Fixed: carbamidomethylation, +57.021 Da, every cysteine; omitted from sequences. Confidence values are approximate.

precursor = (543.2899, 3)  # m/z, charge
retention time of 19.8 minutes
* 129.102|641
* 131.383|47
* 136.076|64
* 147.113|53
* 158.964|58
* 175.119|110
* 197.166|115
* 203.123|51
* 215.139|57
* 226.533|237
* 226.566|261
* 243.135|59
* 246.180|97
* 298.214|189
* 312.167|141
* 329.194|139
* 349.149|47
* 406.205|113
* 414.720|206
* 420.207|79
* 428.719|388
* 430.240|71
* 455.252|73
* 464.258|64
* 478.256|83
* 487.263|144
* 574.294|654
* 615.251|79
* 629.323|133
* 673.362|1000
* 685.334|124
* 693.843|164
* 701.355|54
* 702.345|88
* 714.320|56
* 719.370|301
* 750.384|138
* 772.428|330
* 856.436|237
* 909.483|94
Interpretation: KLEYGQHVVSGTPGR
Assignment confidence: 99%
Mods: none; Theoretical neutral mass: 1626.8478 Da; Error: +0.0 ppm; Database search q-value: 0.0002
Fragment annotation: imm Y (136.076), y1 (175.119), int. LE-CO (215.139), int. LE (243.135), y3-NH3 (312.167), y3 (329.194), int. YGQ (349.149), b7-NH3++ (420.207), b7++ (428.719), y4 (430.240), y9++ (455.252), b8++ (478.256), y5 (487.263), y6 (574.294), y12++ (629.323), y7 (673.362), y13-NH3++ (685.334), y13++ (693.843), b6-H2O (701.355), b6-NH3 (702.345), b6 (719.370), y14++ (750.384), y8 (772.428), b7 (856.436), y9 (909.483)

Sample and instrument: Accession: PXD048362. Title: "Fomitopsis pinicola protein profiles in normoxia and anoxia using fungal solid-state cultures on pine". The sample was sourced from Fomitopsis pinicola. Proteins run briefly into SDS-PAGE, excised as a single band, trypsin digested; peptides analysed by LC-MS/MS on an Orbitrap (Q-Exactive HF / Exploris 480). Proteins were digested with trypsin. Spectrometer: Orbitrap Exploris 480.